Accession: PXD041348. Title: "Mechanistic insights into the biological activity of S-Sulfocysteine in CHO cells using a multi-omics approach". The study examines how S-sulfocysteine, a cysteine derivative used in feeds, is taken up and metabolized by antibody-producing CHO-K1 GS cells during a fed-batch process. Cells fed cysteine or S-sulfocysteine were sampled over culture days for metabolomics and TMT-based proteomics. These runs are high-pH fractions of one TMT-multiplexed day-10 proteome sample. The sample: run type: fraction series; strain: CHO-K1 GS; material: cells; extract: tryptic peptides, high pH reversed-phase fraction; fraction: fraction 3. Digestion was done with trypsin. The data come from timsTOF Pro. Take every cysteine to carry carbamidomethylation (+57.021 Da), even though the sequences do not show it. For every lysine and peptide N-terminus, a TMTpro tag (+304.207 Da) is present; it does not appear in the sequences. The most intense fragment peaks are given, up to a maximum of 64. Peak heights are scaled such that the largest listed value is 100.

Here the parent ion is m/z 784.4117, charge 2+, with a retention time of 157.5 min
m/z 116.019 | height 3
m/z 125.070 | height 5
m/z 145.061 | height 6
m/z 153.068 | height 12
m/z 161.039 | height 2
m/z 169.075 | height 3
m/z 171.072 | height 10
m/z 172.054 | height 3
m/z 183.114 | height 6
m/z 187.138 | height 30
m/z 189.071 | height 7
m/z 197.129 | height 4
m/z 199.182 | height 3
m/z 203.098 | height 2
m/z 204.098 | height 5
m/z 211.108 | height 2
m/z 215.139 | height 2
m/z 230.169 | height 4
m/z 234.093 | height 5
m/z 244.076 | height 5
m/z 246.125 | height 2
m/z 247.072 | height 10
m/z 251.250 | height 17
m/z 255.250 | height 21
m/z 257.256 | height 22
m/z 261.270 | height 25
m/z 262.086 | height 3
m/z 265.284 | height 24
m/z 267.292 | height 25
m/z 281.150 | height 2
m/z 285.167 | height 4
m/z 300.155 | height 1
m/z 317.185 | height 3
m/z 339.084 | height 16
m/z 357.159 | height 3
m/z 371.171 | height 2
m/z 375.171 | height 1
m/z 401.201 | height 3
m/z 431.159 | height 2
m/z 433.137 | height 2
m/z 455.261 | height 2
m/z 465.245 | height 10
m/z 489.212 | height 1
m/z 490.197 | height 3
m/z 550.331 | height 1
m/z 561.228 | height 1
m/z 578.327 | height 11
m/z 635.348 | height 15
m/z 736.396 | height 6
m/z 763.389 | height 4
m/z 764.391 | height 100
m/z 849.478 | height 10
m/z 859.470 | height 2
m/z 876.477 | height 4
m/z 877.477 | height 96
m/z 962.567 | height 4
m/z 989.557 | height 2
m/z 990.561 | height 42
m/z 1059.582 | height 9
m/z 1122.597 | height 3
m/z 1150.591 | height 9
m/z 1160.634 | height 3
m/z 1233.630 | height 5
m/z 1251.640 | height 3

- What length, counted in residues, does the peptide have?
  Number of residues: 11.

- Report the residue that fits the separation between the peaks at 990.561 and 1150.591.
  A gap of 160.030 fits cysteine (C) with carbamidomethylation, residue mass 160.031.

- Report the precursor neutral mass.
  (m/z − 1.00728) × 2 = 1566.809 Da.

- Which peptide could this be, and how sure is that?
  1) CLGELICTLNA, secure, 99%

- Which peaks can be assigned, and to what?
  internal-TL-H2O at 197.129, y2 at 204.098, internal-TL at 215.139, internal-CT-CO at 234.093, internal-CT-H2O at 244.076, internal-CT at 262.086, y3-NH3 at 300.155, y3 at 317.185, internal-ICT-H2O at 357.159, internal-ICT at 375.171, y4-NH3 at 401.201, b1 at 465.245, internal-CTLN at 489.212, a2 at 550.331, y5-NH3 at 561.228, b2 at 578.327, b3 at 635.348, a4 at 736.396, b4 at 764.391, a5 at 849.478, b5-H2O at 859.470, b5 at 877.477, a6 at 962.567, b6 at 990.561, a7 at 1122.597, b7 at 1150.591, b8-H2O at 1233.630, b8 at 1251.640